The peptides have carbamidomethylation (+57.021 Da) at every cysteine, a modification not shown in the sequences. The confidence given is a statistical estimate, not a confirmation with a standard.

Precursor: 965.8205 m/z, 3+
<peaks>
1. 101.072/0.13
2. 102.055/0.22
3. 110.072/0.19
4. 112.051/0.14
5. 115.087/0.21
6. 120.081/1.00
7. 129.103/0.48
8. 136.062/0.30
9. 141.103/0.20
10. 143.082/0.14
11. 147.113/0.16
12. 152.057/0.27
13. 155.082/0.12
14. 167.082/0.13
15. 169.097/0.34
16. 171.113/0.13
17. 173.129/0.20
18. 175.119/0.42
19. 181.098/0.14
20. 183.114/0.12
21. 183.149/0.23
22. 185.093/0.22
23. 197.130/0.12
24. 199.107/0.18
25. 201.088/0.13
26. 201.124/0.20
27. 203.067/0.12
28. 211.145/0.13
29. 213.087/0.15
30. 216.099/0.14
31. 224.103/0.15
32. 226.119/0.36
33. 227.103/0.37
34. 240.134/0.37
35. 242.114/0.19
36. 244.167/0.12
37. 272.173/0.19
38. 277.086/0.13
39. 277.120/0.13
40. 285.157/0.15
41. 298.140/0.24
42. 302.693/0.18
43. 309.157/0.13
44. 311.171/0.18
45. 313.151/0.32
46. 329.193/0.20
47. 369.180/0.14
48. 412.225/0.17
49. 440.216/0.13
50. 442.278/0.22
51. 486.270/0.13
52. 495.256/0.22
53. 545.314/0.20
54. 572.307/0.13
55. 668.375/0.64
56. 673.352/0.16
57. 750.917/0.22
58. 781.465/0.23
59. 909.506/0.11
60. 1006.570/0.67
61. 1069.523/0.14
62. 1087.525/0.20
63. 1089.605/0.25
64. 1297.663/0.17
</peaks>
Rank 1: KSQIDTPSETPLPSGAVT(ph)PQLPELGPR
Match probability: 98%
Elemental formula: C123H204N33O45P
Share of listed intensity explained: 40%
Bonds covered: 12 of 26
Order taken from the database: K1-D5, P7-T10, P11-L12, P13-T18, P22-E23
Ions assigned: 175.119 (y1 +R), 272.173 (y2 +P), 329.193 (y3 +G), 442.278 (y4 +L), 668.375 (y6 +PE), 781.465 (y7 +L), 909.506 (y8 +Q), 1006.570 (y9 +P), 572.307 (b5), 673.352 (b6 +T), 1087.525 (b10), 1297.663 (b12 +PL), 1089.605 (y10-H3PO4), 545.314 (y10-H3PO4++), 750.917 (y15-H3PO4++), 199.107 (b2-NH3), 1069.523 (b10-H2O), 216.099 (internal-SGA), 224.103 (internal-PSG-H2O), 242.114 (internal-PSG), 313.151 (internal-PSGA), 412.225 (internal-PSGAV), 101.072 (Q immonium), 102.055 (E immonium)

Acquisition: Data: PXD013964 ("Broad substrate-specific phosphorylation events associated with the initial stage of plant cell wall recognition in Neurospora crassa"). Species of origin: Neurospora crassa. Experimental condition: strain: FGSC 2489; genotype: wild type; medium: Vogel's salts, pre-grown on 2% sucrose; treatment: D-glucose; dose: 2 mM; time: 2 minute; extract: IMAC phosphopeptide enrichment. Instrument: Q Exactive.